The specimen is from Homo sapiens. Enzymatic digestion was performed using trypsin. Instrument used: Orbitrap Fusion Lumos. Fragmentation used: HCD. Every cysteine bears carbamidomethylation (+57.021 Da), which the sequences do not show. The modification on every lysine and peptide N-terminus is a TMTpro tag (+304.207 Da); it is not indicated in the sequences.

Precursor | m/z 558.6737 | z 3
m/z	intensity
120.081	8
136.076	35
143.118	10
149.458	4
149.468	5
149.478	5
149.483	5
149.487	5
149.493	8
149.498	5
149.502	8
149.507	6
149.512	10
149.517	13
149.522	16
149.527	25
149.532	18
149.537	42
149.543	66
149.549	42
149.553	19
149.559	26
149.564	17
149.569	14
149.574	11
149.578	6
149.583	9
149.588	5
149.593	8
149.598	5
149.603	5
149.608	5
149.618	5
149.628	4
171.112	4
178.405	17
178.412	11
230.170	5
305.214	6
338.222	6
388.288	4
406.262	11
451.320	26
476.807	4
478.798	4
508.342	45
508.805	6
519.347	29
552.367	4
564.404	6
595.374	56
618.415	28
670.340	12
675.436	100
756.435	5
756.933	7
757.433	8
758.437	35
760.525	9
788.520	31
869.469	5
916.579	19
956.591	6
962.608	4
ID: TLVGLQYSGK (confidence 0.99)
Chemical formula: C64[13C]14H130N14[15N]4O21; Calculated mass: 1673.0009 Da; Share of listed intensity explained: 45%; Specificity: one end was not made by the enzyme; Order not shown by the fragments: none
Peaks accounted for: y1 451.320, y2 508.342, y3 595.374, y4 758.437, b1 406.262, b2 519.347, b3 618.415, b4 675.436, b5 788.520, b6 916.579, y5-NH3 869.469, a5 760.525, int GL-CO 143.118, int GL 171.112, immonium Y 136.076, cleaved tag 305.214